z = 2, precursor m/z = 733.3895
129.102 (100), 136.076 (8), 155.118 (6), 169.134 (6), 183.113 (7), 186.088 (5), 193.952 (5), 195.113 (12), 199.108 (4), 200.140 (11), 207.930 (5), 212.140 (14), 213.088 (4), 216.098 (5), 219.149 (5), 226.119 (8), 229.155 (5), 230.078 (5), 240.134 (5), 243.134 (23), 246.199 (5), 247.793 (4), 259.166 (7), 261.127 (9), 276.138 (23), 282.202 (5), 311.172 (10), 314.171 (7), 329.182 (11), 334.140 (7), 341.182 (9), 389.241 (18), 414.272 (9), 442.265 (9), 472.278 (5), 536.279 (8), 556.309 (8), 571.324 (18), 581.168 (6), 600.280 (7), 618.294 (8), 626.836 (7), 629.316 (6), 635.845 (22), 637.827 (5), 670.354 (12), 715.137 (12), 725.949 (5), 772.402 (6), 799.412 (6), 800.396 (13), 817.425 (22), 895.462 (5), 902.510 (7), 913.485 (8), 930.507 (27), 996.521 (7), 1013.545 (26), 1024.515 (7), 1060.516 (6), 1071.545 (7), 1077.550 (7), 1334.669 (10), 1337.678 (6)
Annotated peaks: 930.507 (b8); 1013.545 (b9-CH4SO); 243.134 (y2-H2O); 817.425 (b7); 389.241 (y3); 800.396 (b7-NH3); 670.354 (b6); 200.140 (b2); 329.182 (b3); 1334.669 (b11); 311.172 (b3-H2O); 442.265 (b4); 414.272 (a4); 556.309 (b5); 536.279 (y4); 913.485 (b8-NH3); 1077.550 (b9); 1024.515 (y8); 183.113 (b2-NH3); 314.171 (internal AEL); 902.510 (a8); 799.412 (b7-H2O); 1337.678 (y11); 1060.516 (b9-NH3); 472.278 (y4-CH4SO)
Peptide call: KAELNNFLM[Oxidation]KEL, high
Formula: C65H108N16O20S | Mass error: -0.1 ppm | Matched intensity: 42% | Backbone bonds with an ion: 10 of 11 | Protein match: Small ribosomal subunit protein uS3 (rps-3, P48152) | Residues: 20-31 | Protein's organism: Caenorhabditis elegans

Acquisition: Sample from Caenorhabditis elegans. Experimental condition: strain: syp-4::ha(ie29); gfp::cosa-1(meIs8); genotype: HA-tagged SYP-4, GFP-tagged COSA-1; material: meiotic nuclei from germline; time: young adult (48 hours after L1); medium: peptone-enriched nematode growth medium with E. coli OP50; treatment: bait: anti-HA antibody (SYP-4::HA); extract: anti-HA immunoprecipitation, in-gel digestion. The protease here was chymotrypsin.